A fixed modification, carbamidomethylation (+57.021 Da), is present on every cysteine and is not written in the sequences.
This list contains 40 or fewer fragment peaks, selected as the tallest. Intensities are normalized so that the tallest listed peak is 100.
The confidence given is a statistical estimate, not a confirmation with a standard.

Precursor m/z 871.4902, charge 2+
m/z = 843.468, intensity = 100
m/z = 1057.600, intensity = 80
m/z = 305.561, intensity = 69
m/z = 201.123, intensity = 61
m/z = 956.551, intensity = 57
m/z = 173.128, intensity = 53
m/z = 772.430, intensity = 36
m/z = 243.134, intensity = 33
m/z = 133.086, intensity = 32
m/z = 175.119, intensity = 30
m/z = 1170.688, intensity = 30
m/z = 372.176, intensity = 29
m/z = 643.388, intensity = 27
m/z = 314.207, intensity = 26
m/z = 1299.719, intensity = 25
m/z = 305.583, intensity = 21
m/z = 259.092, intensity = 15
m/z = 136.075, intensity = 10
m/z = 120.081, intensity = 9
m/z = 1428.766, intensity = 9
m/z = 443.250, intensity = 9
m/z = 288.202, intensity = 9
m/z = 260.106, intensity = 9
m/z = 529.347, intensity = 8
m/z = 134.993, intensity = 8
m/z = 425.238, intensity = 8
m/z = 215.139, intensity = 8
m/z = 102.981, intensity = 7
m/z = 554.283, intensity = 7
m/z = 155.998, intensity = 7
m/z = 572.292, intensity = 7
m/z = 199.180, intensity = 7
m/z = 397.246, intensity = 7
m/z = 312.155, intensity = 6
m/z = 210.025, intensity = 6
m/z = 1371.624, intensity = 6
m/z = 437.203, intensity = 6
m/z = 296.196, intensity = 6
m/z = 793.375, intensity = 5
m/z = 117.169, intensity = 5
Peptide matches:
1) SLLEELTLAENQLLR (prob. 99%)
Mods: none
Precursor mass error: +2.1 ppm
Explained intensity: 75%
Organism: Mus musculus
Measured neutral mass: 1740.966 Da
What each peak is:
a2	173.13
y1	175.12
b2	201.12
internal LT	215.14
internal LE	243.13
internal EE	259.09
y2	288.20
b3-H2O	296.20
b3	314.21
internal LEE	372.18
b4-H2O	425.24
b4	443.25
y4	529.35
b5-H2O	554.28
b5	572.29
y5	643.39
y6	772.43
y7	843.47
y8	956.55
y9	1057.60
y10	1170.69
y11	1299.72
y12	1428.77

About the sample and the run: The sample analysed here came from Mus musculus. Digested with trypsin. Fragmentation was done with HCD.